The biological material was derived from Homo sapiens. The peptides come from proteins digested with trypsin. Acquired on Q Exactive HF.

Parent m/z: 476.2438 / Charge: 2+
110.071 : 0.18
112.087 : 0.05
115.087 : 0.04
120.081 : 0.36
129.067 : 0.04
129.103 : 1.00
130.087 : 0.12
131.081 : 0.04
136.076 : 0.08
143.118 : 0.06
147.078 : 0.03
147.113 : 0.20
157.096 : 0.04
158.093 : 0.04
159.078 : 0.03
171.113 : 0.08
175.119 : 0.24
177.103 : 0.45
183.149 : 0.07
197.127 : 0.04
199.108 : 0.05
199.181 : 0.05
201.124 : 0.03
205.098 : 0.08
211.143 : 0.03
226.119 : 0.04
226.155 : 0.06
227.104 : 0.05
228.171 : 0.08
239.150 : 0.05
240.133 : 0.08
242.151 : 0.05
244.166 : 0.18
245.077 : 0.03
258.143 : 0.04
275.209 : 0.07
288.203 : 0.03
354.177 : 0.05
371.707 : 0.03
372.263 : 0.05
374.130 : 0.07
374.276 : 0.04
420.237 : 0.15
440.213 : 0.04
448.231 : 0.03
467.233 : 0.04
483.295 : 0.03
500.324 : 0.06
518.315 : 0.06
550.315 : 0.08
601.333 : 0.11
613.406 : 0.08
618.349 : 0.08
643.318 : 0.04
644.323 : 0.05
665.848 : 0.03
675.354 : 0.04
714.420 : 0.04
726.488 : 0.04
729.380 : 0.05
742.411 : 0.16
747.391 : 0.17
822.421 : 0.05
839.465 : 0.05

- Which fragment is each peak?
  129.103 = y1-H2O+; 177.103 = a2+; 120.081 = immonium F; 147.113 = y1+; 747.391 = y6+; 130.087 = y1-NH3+; 618.349 = y5+; 205.098 = b2+; 275.209 = y2+; 729.380 = y6-H2O+; 374.276 = y3+

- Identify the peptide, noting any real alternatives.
  GFEDEVKK
How sure: near certain
Runners-up: none in contention

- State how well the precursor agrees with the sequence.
  The calculated m/z is 476.2427, so the error is +2.2 ppm.

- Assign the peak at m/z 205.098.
  mz=205.098; ion=b2+; description=the first 2 residues (GF), charge 1+

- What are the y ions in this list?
  y1, y2, y3, y5 and y6.

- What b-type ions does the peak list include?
  b2.